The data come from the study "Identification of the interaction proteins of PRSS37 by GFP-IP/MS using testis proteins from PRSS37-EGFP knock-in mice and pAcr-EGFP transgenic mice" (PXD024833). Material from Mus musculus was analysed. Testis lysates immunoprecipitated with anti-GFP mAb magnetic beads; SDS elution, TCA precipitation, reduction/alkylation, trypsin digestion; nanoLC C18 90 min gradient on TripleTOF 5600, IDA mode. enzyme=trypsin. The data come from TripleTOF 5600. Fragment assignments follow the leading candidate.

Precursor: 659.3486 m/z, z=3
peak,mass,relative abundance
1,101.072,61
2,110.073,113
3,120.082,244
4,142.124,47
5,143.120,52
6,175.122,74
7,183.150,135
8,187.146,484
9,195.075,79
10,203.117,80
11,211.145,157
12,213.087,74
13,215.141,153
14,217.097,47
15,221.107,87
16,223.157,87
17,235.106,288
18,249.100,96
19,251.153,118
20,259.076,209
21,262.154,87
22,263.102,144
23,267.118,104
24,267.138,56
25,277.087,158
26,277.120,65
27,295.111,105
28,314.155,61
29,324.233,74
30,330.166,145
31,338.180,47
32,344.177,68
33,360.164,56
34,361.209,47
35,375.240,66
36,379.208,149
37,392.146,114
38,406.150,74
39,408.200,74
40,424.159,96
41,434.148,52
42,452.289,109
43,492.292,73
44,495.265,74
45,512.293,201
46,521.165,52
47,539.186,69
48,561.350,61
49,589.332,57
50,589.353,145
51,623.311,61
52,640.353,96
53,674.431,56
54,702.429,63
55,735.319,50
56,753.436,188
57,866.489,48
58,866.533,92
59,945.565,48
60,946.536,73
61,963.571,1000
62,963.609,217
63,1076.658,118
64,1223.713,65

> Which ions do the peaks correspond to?
m/z 175.12: y1
m/z 262.15: y2
m/z 375.24: y3
m/z 512.29: y4
m/z 640.35: y5
m/z 753.44: y6
m/z 866.53: y7
m/z 963.57: y8
m/z 1076.66: y9
m/z 1223.71: y10
m/z 215.14: b2
m/z 330.17: b3
m/z 495.27: y4-17
m/z 945.57: y8-18
m/z 946.54: y8-17
m/z 187.15: a2
m/z 183.15: int LP-28
m/z 211.15: int LP
m/z 235.11: int DF-28
m/z 259.08: int EM[Oxidation]-18
m/z 263.10: int DF
m/z 267.12: int M[Oxidation]F-28
m/z 277.09: int EM[Oxidation]
m/z 277.12: int FE
m/z 295.11: int M[Oxidation]F
m/z 338.18: int HIS
m/z 379.21: int LQH
m/z 392.15: int DFE
m/z 452.29: int PILQ
m/z 492.29: int ILQH
m/z 702.43: int PILQHI
m/z 101.07: immonium Q
m/z 110.07: immonium H
m/z 120.08: immonium F

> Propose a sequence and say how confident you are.
TLDFEM[Oxidation]FLPILQHISR
Confidence in the match: very strong

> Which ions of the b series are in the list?
b2 and b3.

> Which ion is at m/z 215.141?
The ion at m/z 215.141 is b2, corresponding to the first 2 residues (TL), charge 1+.

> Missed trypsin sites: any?
Missed sites: 0.